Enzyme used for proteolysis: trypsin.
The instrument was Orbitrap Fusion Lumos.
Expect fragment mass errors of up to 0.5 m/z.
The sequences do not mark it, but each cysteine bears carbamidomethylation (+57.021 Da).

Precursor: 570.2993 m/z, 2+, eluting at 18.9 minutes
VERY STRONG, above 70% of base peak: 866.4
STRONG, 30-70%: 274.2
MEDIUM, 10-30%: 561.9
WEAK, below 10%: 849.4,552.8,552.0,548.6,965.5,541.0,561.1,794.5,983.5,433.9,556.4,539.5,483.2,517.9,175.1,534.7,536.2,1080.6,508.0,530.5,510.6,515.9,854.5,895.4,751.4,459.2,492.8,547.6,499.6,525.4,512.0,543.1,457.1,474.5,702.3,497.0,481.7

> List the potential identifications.
RELHGSADVR (near certain, 99%)

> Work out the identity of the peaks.
ion	m/z
y1	175.1
y2	274.2
b8 2+	433.9
b4	536.2
b7	751.4
b8-NH3	849.4
b8	866.4
y9	983.5

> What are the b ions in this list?
b4, b7 and b8.

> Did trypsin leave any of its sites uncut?
The peptide has 1, after R1.

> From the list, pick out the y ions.
y1, y2 and y9.

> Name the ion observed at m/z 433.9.
m/z 433.9 is b8 2+: the first 8 residues (RELHGSAD), charge 2+.